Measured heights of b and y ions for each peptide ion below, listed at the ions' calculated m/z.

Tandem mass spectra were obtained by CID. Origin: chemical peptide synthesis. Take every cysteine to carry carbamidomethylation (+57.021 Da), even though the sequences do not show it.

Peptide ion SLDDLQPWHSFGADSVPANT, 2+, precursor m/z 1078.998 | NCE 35
- x 305.146, relInt 1, id y3
- x 316.150, relInt 2, id b3
- x 402.198, relInt 601, id y4
- x 431.177, relInt 6, id b4
- x 501.267, relInt 23, id y5
- x 544.261, relInt 19, id b5
- x 588.299, relInt 6, id y6
- x 590.275, relInt 1, id b10(2+)
- x 601.775, relInt 2, id y12(2+)
- x 672.320, relInt 62, id b6
- x 692.320, relInt 4, id b12(2+)
- x 703.326, relInt 16, id y7
- x 743.341, relInt 5, id y14(2+)
- x 769.373, relInt 51, id b7
- x 774.363, relInt 8, id y8
- x 785.352, relInt 7, id b14(2+)
- x 807.371, relInt 6, id y15(2+)
- x 828.868, relInt 10, id b15(2+)
- x 831.384, relInt 19, id y9
- x 863.913, relInt 19, id y16(2+)
- x 878.402, relInt 101, id b16(2+)
- x 926.929, relInt 22, id b17(2+)
- x 955.452, relInt 29, id b8
- x 962.447, relInt 85, id b18(2+)
- x 978.453, relInt 34, id y10
- x 978.940, relInt 24, id y18(2+)
- x 1019.469, relInt 223, id b19(2+)
- x 1035.482, relInt 18, id y19(2+)
- x 1065.485, relInt 23, id y11
- x 1092.511, relInt 23, id b9
- x 1179.543, relInt 31, id b10
- x 1202.544, relInt 25, id y12
- x 1326.611, relInt 87, id b11
- x 1383.633, relInt 24, id b12
- x 1388.623, relInt 141, id y13
- x 1454.670, relInt 60, id b13
- x 1485.676, relInt 207, id y14
- x 1569.697, relInt 57, id b14
- x 1613.734, relInt 33, id y15
- x 1656.729, relInt 35, id b15
- x 1726.818, relInt 3, id y16
- x 1755.797, relInt 1000, id b16
- x 1841.845, relInt 16, id y17
- x 1923.887, relInt 9, id b18
- x 1956.872, relInt 1, id y18

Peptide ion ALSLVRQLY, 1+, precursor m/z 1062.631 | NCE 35
- x 295.165, relInt 1, id y2
- x 385.245, relInt 61, id b4
- x 423.224, relInt 17, id y3
- x 484.313, relInt 137, id b5
- x 579.325, relInt 132, id y4
- x 640.414, relInt 1000, id b6
- x 678.393, relInt 101, id y5
- x 768.473, relInt 551, id b7
- x 791.477, relInt 125, id y6
- x 878.509, relInt 116, id y7
- x 881.557, relInt 717, id b8
- x 991.594, relInt 29, id y8

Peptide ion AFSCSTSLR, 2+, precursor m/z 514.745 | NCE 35
- x 175.119, relInt 39, id y1
- x 219.113, relInt 235, id b2
- x 282.161, relInt 1, id y5(2+)
- x 288.203, relInt 49, id y2
- x 306.145, relInt 91, id b3
- x 362.176, relInt 20, id y6(2+)
- x 375.235, relInt 108, id y3
- x 405.692, relInt 457, id y7(2+)
- x 466.175, relInt 69, id b4
- x 476.283, relInt 140, id y4
- x 479.227, relInt 93, id y8(2+)
- x 553.208, relInt 33, id b5
- x 563.315, relInt 285, id y5
- x 654.255, relInt 26, id b6
- x 723.345, relInt 238, id y6
- x 741.287, relInt 15, id b7
- x 810.377, relInt 1000, id y7
- x 854.371, relInt 30, id b8
- x 957.446, relInt 2, id y8

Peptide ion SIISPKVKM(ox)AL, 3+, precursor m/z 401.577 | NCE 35
- x 132.102, relInt 1, id y1
- x 201.123, relInt 85, id b2
- x 203.139, relInt 1, id y2
- x 289.173, relInt 1, id y5(2+)
- x 314.207, relInt 5, id b3
- x 350.174, relInt 1, id y3
- x 353.220, relInt 1, id y6(2+)
- x 363.231, relInt 1, id b7(2+)
- x 401.746, relInt 1, id y7(2+)
- x 427.279, relInt 1, id b8(2+)
- x 445.262, relInt 29, id y8(2+)
- x 478.269, relInt 1, id y4
- x 498.292, relInt 1, id b5
- x 500.797, relInt 1, id b9(2+)
- x 501.804, relInt 1000, id y9(2+)
- x 558.346, relInt 5, id y10(2+)
- x 577.338, relInt 3, id y5
- x 626.387, relInt 1, id b6
- x 705.433, relInt 1, id y6
- x 802.486, relInt 2, id y7
- x 853.551, relInt 1, id b8
- x 889.518, relInt 1, id y8

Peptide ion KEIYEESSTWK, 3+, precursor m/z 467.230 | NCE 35
- x 147.113, relInt 92, id y1
- x 167.100, relInt 12, id y2(2+)
- x 186.118, relInt 21, id b3(2+)
- x 258.145, relInt 76, id b2
- x 261.140, relInt 167, id y4(2+)
- x 267.650, relInt 31, id b4(2+)
- x 304.656, relInt 393, id y5(2+)
- x 332.171, relInt 488, id b5(2+)
- x 333.192, relInt 160, id y2
- x 369.177, relInt 286, id y6(2+)
- x 371.229, relInt 451, id b3
- x 396.692, relInt 1000, id b6(2+)
- x 433.698, relInt 105, id y7(2+)
- x 434.240, relInt 328, id y3
- x 440.208, relInt 848, id b7(2+)
- x 483.724, relInt 153, id b8(2+)
- x 515.230, relInt 111, id y8(2+)
- x 521.272, relInt 688, id y4
- x 534.248, relInt 555, id b9(2+)
- x 534.292, relInt 555, id b4
- x 571.772, relInt 67, id y9(2+)
- x 608.304, relInt 972, id y5
- x 627.288, relInt 211, id b10(2+)
- x 636.293, relInt 122, id y10(2+)
- x 663.335, relInt 597, id b5
- x 737.346, relInt 401, id y6
- x 792.377, relInt 312, id b6
- x 866.389, relInt 21, id y7
- x 879.409, relInt 64, id b7
- x 1067.489, relInt 4, id b9

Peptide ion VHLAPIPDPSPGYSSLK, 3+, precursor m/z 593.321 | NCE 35
- x 211.132, relInt 5, id b4(2+)
- x 237.135, relInt 22, id b2
- x 259.658, relInt 10, id b5(2+)
- x 260.197, relInt 7, id y2
- x 299.166, relInt 3, id y5(2+)
- x 316.200, relInt 8, id b6(2+)
- x 327.676, relInt 4, id y6(2+)
- x 347.229, relInt 3, id y3
- x 350.219, relInt 40, id b3
- x 364.726, relInt 21, id b7(2+)
- x 376.203, relInt 177, id y7(2+)
- x 419.719, relInt 24, id y8(2+)
- x 421.256, relInt 81, id b4
- x 422.240, relInt 70, id b8(2+)
- x 434.261, relInt 10, id y4
- x 468.245, relInt 765, id y9(2+)
- x 470.766, relInt 38, id b9(2+)
- x 514.282, relInt 241, id b10(2+)
- x 518.309, relInt 40, id b5
- x 525.759, relInt 11, id y10(2+)
- x 562.809, relInt 14, id b11(2+)
- x 574.285, relInt 938, id y11(2+)
- x 597.324, relInt 3, id y5
- x 631.393, relInt 1000, id b6
- x 654.346, relInt 29, id y6
- x 672.851, relInt 38, id b13(2+)
- x 679.354, relInt 21, id y13(2+)
- x 714.872, relInt 10, id y14(2+)
- x 728.445, relInt 10, id b7
- x 751.398, relInt 230, id y7
- x 759.883, relInt 92, id b15(2+)
- x 771.414, relInt 26, id y15(2+)
- x 816.425, relInt 33, id b16(2+)
- x 838.430, relInt 27, id y8
- x 843.472, relInt 375, id b8
- x 935.483, relInt 200, id y9
- x 940.525, relInt 1, id b9
- x 1027.557, relInt 84, id b10
- x 1050.510, relInt 31, id y10
- x 1147.563, relInt 25, id y11
- x 1181.631, relInt 2, id b12